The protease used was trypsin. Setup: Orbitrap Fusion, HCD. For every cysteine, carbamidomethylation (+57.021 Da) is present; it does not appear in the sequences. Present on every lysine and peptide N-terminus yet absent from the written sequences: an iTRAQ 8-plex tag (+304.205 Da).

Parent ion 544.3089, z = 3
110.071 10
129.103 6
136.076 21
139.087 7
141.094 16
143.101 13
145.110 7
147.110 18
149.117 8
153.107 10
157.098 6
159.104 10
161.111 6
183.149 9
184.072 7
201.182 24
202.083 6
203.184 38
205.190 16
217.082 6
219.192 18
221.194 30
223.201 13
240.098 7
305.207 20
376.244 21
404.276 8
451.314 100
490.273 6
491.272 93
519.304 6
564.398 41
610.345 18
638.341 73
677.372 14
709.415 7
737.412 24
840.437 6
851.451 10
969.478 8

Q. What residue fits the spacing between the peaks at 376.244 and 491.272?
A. The two peaks differ by 115.028; this matches aspartate (D), residue mass 115.027.

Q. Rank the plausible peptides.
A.
- ADFVNSELK [firm, 99%]

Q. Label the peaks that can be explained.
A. 451.314 [y1] | 491.272 [b2] | 638.341 [b3] | 564.398 [y2] | 737.412 [b4] | 376.244 [b1] | 610.345 [a3] | 851.451 [b5] | 709.415 [a4] | 184.072 [int(NS-H2O)] | 202.083 [int(NS)] | 217.082 [int(SE)]

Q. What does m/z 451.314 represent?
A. Peak m/z 451.314 -> y1: the last residue (K), charge 1+.

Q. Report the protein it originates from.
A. Nebulin isoform 3 (A0A481BBQ7), residues 4458 to 4466; the same sequence is also encoded elsewhere (other genes: 83).

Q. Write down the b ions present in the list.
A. b1, b2, b3, b4 and b5.